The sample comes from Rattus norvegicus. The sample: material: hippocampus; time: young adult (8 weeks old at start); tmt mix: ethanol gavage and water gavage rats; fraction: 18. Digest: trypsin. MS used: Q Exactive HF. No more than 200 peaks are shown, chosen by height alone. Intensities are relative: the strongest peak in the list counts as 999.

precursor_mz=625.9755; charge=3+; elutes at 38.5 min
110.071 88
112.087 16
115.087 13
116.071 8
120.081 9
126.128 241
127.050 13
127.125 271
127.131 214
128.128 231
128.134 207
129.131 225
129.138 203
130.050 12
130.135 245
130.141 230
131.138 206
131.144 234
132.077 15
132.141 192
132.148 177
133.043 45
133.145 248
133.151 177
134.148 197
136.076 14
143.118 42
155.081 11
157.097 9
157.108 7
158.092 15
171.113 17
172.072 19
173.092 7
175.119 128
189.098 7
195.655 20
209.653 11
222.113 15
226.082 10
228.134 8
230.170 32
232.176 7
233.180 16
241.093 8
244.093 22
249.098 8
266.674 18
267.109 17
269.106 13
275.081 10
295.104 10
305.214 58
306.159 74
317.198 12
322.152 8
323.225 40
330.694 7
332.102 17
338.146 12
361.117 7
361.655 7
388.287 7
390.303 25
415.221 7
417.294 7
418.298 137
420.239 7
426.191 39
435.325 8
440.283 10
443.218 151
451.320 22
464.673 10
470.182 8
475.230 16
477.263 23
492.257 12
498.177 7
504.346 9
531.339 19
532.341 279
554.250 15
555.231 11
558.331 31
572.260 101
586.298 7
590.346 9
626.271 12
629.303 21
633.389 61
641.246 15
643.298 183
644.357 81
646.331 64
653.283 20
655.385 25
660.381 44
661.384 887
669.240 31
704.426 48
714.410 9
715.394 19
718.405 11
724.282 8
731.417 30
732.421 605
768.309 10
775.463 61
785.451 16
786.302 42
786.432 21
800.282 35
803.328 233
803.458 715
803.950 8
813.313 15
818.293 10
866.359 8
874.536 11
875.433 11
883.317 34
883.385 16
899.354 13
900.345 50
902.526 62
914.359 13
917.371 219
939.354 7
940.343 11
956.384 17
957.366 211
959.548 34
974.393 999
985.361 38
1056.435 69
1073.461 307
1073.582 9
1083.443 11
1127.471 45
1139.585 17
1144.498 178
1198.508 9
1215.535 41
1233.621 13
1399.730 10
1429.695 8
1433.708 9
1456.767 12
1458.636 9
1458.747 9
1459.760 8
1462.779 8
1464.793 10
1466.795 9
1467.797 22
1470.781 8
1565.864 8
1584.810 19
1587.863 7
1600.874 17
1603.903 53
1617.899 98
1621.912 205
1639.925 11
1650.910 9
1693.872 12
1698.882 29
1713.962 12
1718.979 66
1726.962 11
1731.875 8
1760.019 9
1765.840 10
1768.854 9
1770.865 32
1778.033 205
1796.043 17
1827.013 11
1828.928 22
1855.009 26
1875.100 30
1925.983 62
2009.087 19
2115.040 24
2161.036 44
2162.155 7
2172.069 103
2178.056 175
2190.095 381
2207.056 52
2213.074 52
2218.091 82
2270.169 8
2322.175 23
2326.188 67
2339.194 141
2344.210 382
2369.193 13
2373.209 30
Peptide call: [+304.2071]-LNEAAVGNC[+57.0215]AEHMR
Reliability: high, 99%
Lower-ranked matches: -
Modifications: a TMTpro tag on the N-terminus and carbamidomethylation on C9
Chemical formula: C70[13C]7H127N23[15N]2O25S2
Theoretical neutral mass: 1874.9052 Da
Precursor error: -0.3 ppm
Cleavages seen: 13 of 13
Order taken from the database: none
Fragment assignments: H immonium = 110.071, R-NH3 immonium = 112.087, reporter = 126.128, reporter = 127.125, reporter = 127.131, reporter = 128.128, reporter = 128.134, reporter = 129.131, reporter = 129.138, reporter = 130.135, reporter = 130.141, reporter = 131.138, reporter = 131.144, reporter = 132.141, reporter = 132.148, C(cam) immonium = 133.043, reporter = 133.145, reporter = 133.151, reporter = 134.148, int AV-CO = 143.118, int VG = 157.097, y(1)-H2O = 157.108, y(1)-NH3 = 158.092, int AV = 171.113, int GN = 172.072, y(1) = 175.119, y(3) 2+ = 222.113, int NE-H2O = 226.082, int AVG = 228.134, int NE = 244.093, int EH-H2O = 249.098, int EH = 267.109, int HM = 269.106, int NC[+57.0215] = 275.081, cleaved tag = 305.214, y(2) = 306.159, y(5) 2+ = 322.152, int GNC[+57.0215] = 332.102, int AEH = 338.146, int C[+57.0215]AE = 361.117, a(1) = 390.303, b(1) = 418.298, y(3)-NH3 = 426.191, y(3) = 443.218, int C[+57.0215]AEH = 498.177, a(2) = 504.346, b(2) = 532.341, y(4)-H2O = 554.250, y(4)-NH3 = 555.231, y(4) = 572.260, a(3) = 633.389, y(5) = 643.298, b(3)-NH3 = 644.357, b(3) = 661.384, a(4) = 704.426, b(4)-H2O = 714.410, b(4)-NH3 = 715.394, b(4) = 732.421, a(5) = 775.463, b(5)-H2O = 785.451, y(6)-NH3 = 786.302, b(5)-NH3 = 786.432, y(6) = 803.328, b(5) = 803.458, a(6) = 874.536, y(7)-H2O = 899.354, y(7)-NH3 = 900.345, b(6) = 902.526, y(7) = 917.371, y(8)-H2O = 956.384, y(8)-NH3 = 957.366, b(7) = 959.548, y(8) = 974.393, y(9)-NH3 = 1056.435, y(9) = 1073.461, b(8) = 1073.582, y(10)-NH3 = 1127.471, y(10) = 1144.498, y(11)-NH3 = 1198.508, y(11) = 1215.535, b(9) = 1233.621, b(11) = 1433.708